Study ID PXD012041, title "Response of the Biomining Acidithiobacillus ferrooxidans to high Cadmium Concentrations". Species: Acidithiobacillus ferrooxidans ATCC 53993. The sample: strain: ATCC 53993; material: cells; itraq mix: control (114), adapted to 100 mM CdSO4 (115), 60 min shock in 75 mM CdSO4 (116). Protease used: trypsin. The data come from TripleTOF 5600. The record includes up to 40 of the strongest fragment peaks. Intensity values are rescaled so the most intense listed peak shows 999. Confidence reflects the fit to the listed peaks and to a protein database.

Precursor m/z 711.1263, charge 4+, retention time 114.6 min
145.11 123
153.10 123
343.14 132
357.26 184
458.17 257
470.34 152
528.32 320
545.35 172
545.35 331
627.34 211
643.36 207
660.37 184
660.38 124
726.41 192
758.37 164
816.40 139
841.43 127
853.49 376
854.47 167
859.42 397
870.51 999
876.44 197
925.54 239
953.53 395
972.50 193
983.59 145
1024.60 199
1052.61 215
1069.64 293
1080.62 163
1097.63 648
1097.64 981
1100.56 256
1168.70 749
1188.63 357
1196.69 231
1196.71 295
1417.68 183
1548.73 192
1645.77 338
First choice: [iTRAQ4plex]-VLIREDLNVPMNDAGAITDDTRIR
ID confidence: firm, 99%
Theoretical neutral mass: 2840.4936 Da
Error: -6.2 ppm
Intensity explained: 70%
Cleavages seen: 12 of 23
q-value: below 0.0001
From protein: Phosphoglycerate kinase (pgk, B5ERJ0)
Protein positions: 16-39
Species: Acidithiobacillus ferrooxidans
Precursor neutral mass: 2840.476 Da
Residues whose order the peaks leave open: V1-L2, R4-D6, N12-D13, A14-I17, T18-D19, T21-R24
Marked peaks:
* 343.14 = internal PMN
* 357.26 = b2
* 458.17 = internal PMND
* 470.34 = b3
* 528.32 = y4-NH3
* 545.35 = y4
* 643.36 = y5-NH3
* 660.38 = y5
* 758.37 = y6-NH3
* 853.49 = b6-NH3
* 859.42 = y7-NH3
* 870.51 = b6
* 876.44 = y7
* 972.50 = y8-NH3
* 983.59 = b7
* 1069.64 = a8
* 1080.62 = b8-NH3
* 1097.64 = b8
* 1100.56 = y10-NH3
* 1168.70 = a9
* 1188.63 = y11
* 1196.71 = b9
* 1417.68 = y13
* 1548.73 = y14
* 1645.77 = y15